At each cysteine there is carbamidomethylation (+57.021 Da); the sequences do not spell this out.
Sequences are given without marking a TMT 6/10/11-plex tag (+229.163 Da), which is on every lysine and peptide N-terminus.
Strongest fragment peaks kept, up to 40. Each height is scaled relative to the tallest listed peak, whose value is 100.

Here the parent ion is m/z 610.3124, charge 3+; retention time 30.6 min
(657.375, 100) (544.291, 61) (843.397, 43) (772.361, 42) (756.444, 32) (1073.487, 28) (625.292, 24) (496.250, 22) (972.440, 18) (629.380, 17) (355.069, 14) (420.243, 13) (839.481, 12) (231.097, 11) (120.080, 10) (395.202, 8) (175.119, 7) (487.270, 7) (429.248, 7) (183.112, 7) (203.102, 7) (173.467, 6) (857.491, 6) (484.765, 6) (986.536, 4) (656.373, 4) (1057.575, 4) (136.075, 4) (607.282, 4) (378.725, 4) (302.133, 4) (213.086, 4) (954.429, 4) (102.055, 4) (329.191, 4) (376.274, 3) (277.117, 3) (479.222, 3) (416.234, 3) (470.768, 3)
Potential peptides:
1. DAAGLVTEAFETGYR, near certain
Formula: C78[13C]4H126N19[15N]O27
Mass error: -2.8 ppm
Intensity explained: 88%
Bonds covered: 12 of 14
Protein match: Aldo-keto reductase-like protein (CTHT_0071880, G0SFR8)
Location: 32-46
Assigned peaks: 175.119 (y1), 395.202 (y3), 496.250 (y4), 625.292 (y5), 772.361 (y6), 843.397 (y7), 972.440 (y8), 1073.487 (y9), 416.234 (b2), 487.270 (b3), 544.291 (b4), 657.375 (b5), 756.444 (b6), 857.491 (b7), 986.536 (b8), 1057.575 (b9), 479.222 (y4-NH3), 607.282 (y5-H2O), 954.429 (y8-H2O), 839.481 (b7-H2O), 629.380 (a5), 203.102 (int. TE-CO), 213.086 (int. TE-H2O), 231.097 (int. TE), 277.117 (int. FE), 302.133 (int. TEA), 102.055 (imm E), 120.080 (imm F), 136.075 (imm Y)

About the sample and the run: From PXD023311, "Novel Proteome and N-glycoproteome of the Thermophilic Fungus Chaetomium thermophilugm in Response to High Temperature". Organism: Thermochaetoides thermophila. Experimental condition: strain: CGMCC 3.17990; material: mycelium; medium: CCM medium; time: 3 days growth; temperature: 30, 50 and 55 °C mixed in one TMT set; fraction: 14. The peptides result from digestion with trypsin. The mass spectrometer used was Q Exactive Plus, with HCD as the fragmentation method.